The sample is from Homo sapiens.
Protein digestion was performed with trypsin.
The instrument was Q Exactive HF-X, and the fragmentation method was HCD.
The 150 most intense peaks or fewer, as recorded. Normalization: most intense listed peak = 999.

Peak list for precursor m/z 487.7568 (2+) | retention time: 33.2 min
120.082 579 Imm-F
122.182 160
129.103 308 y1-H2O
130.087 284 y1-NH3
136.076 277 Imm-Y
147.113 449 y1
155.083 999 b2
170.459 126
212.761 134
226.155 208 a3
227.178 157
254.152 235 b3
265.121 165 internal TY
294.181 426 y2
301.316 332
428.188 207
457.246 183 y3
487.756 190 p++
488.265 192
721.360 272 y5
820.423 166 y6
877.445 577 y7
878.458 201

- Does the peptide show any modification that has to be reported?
  No modifications to list.

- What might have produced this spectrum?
  * PGVTYYFK - 99%

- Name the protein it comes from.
  Fibronectin (FN1, P02751), residues 969 to 976.

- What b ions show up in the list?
  b2 and b3.

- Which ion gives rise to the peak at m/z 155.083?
  Assignment for m/z 155.083: b2, i.e. the first 2 residues (PG), charge 1+.

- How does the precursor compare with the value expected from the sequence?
  Computed m/z 487.7527, giving +8.3 ppm error.